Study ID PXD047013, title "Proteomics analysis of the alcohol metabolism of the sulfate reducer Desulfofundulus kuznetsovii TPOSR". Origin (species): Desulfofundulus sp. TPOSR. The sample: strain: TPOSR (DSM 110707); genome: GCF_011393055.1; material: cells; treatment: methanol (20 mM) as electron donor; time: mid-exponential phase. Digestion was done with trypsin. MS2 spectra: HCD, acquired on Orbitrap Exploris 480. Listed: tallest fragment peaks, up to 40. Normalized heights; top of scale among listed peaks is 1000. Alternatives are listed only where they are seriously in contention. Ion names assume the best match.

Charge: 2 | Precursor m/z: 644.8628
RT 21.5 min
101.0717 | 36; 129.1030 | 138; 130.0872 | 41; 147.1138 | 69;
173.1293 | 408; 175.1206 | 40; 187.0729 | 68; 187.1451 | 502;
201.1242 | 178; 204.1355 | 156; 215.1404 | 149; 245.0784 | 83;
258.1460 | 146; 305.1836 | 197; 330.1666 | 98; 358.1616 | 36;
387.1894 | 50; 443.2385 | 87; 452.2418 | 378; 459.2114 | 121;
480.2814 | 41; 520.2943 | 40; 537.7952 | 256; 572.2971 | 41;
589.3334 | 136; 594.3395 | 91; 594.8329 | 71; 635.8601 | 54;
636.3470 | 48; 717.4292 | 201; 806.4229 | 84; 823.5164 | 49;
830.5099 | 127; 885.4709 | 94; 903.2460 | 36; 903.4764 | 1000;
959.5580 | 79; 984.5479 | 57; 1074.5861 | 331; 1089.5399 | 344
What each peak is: 129.10 y1-H2O, 130.09 y1-NH3, 147.11 y1, 173.13 internal VT-CO, 187.15 a2, 201.12 internal VT, 204.14 y2, 215.14 b2, 245.08 internal DE, 258.15 internal VTG, 305.18 y3, 330.17 b3, 358.16 internal LDE, 443.24 b8(2+), 459.21 b4, 480.28 y9(2+), 537.80 y10(2+), 572.30 b5, 589.33 y6, 594.34 y11(2+), 635.86 precursor-H2O(2+), 636.35 precursor-NH3(2+), 717.43 y7, 830.51 y8, 885.47 b8, 959.56 y9, 984.55 b9, 1074.59 y10
Peptide call: TLDEIKNAVTGK
Confidence: near certain
PTMs: none
Molecular formula: C55H97N15O20
Theoretical neutral mass: 1287.7034 Da
Error: +5.9 ppm
Backbone bonds with an ion: 10 of 11
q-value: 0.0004